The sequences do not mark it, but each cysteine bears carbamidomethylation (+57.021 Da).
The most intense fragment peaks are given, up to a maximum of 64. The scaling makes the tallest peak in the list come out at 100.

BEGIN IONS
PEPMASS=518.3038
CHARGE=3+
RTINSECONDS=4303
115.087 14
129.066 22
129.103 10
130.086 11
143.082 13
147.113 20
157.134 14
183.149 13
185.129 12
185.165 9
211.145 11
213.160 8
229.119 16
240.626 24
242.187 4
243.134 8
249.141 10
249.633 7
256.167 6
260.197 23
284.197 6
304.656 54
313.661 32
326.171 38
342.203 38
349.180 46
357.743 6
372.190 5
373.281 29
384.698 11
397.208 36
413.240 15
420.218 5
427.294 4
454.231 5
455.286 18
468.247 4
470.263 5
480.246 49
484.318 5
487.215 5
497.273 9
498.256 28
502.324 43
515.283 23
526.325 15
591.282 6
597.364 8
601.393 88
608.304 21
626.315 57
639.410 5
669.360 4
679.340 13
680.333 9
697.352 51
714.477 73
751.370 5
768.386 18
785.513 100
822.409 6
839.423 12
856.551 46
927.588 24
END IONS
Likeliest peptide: PLDATQAAALVELLK - 99%
Mods: none
Calculated monoisotopic mass: 1551.8872 Da
Precursor error: +1.5 ppm
Cleavages seen: 13 of 14
Protein match: Aconitate hydratase B (acnB, A0A6L9JHQ3)
Residues: 21-35
Organism: Photorhabdus laumondii
Neutral mass: 1551.890 Da
Annotation: internal AA-CO at 115.087 | y1-H2O at 129.103 | y1-NH3 at 130.086 | internal AA at 143.082 | y1 at 147.113 | internal AL-CO at 157.134 | a2 at 183.149 | internal AL at 185.129 | internal LV-CO at 185.165 | b2 at 211.145 | internal LV at 213.160 | internal LD at 229.119 | y2-H2O at 242.187 | internal EL at 243.134 | internal AAL at 256.167 | y2 at 260.197 | internal ALV at 284.197 | b3 at 326.171 | internal LVE at 342.203 | y6++ at 357.743 | internal ATQA at 372.190 | y3 at 373.281 | b4 at 397.208 | internal ALVE at 413.240 | internal LVEL at 455.286 | a5 at 470.263 | b5-H2O at 480.246 | y4-H2O at 484.318 | b5 at 498.256 | y4 at 502.324 | y5 at 601.393 | b6-H2O at 608.304 | b6 at 626.315 | a7 at 669.360 | b7-H2O at 679.340 | b7-H2O iso1 at 680.333 | b7 at 697.352 | y6 at 714.477 | b8-NH3 at 751.370 | b8 at 768.386 | y7 at 785.513 | b9 at 839.423 | y8 at 856.551 | y9 at 927.588

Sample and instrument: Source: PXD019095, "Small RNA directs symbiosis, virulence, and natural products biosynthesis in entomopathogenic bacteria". The sample under study is from Photorhabdus laumondii. Peptides were produced with trypsin as the protease. Data were collected on Q Exactive.